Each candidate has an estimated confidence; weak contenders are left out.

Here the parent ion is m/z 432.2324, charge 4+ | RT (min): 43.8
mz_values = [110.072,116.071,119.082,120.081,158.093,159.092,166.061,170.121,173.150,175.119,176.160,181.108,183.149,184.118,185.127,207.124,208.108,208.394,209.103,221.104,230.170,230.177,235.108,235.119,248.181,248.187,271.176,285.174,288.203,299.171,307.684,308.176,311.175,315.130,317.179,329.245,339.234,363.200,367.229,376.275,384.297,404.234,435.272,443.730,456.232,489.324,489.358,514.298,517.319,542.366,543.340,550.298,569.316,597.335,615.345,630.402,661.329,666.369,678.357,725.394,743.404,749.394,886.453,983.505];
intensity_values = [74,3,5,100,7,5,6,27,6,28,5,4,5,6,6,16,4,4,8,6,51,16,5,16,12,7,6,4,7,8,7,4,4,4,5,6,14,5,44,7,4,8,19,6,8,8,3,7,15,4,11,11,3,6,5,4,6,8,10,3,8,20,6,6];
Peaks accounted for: 110.07 imm(H) | 120.08 imm(F) | 158.09 y1-NH3+ | 175.12 y1+ | 181.11 HA-CO internal | 184.12 b1++ | 207.12 PH-CO internal | 209.10 HA internal | 230.17 tag ion | 235.12 PH internal | 271.18 y2-NH3+ | 288.20 y2+ | 299.17 b3-H2O++ | 308.18 b3++ | 315.13 AQD internal | 339.23 a1+ | 363.20 b4-H2O++ | 367.23 b1+ | 435.27 y3+ | 443.73 y7++ | 514.30 b2+ | 550.30 y4+ | 597.34 b3-H2O+ | 615.35 b3+ | 661.33 y5-NH3+ | 678.36 y5+ | 725.39 b4-H2O+ | 743.40 b4+ | 749.39 y6+ | 886.45 y7+ | 983.51 y8+
Assignment: (tmt)-HFTQPHAQDFLR
Certainty: 0.99
Modifications: a TMT 6/10/11-plex tag on the N-terminus
Precursor error: +3.2 ppm
Intensity explained: 69%
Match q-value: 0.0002
Protein: Malonate--CoA ligase ACSF3, mitochondrial (ACSF3, Q4G176)
Protein positions: 307-318
Organism: Homo sapiens
Order taken from the database: none

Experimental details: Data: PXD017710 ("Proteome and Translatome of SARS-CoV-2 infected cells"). Organism of origin: Homo sapiens. Sample conditions: run type: fraction series; material: cells; fraction: 8. Digestion enzyme: trypsin. MS2 spectra: HCD, acquired on Q Exactive HF.